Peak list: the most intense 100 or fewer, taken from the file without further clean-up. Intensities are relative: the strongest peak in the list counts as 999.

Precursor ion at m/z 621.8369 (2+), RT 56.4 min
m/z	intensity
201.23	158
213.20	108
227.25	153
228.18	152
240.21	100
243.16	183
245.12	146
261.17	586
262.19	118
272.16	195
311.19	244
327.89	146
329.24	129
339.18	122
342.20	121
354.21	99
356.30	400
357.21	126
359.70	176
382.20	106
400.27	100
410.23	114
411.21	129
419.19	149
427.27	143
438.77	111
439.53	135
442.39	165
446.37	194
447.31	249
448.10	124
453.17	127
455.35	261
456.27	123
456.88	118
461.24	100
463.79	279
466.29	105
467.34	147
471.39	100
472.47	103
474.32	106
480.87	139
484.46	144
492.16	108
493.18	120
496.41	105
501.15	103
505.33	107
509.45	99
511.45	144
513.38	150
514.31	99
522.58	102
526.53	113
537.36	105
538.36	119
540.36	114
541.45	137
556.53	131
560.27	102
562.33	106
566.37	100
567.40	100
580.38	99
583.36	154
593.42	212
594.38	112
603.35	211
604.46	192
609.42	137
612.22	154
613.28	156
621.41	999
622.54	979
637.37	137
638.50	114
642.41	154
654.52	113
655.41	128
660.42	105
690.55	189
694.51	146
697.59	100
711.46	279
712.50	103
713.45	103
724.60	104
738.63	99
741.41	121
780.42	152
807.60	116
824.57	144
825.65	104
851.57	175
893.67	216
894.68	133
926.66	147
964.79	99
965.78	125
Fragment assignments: 261.17 is y2, 419.19 is y4, 660.42 is y7, 228.18 is b2, 356.30 is b3, 455.35 is b4, 583.36 is b5, 654.52 is b6, 711.46 is b7, 824.57 is b8, 642.41 is y7-H2O, 339.18 is b3-NH3, 566.37 is b5-NH3, 637.37 is b6-NH3, 357.21 is b3 isotope, 712.50 is b7 isotope
Peptide matches:
1. LNQVQAGLSALE, probability 99%
Formula: C53H91N15O19
Matched intensity: 19%
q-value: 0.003
Observed mass: 1241.659 Da
Stretches of unproven order: L1-N2, S9-A10, L11-E12

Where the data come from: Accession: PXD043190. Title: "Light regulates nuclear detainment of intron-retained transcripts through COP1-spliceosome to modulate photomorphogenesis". Material from Arabidopsis thaliana was analysed. Experimental condition: genotype: DCS4 overexpression (Flag tag); treatment: immunoprecipitation bait DCS4 (Flag tag). Protease: trypsin. Data were collected with HCD fragmentation on Orbitrap Fusion. The fragment scans are low resolution (about ±0.5 m/z).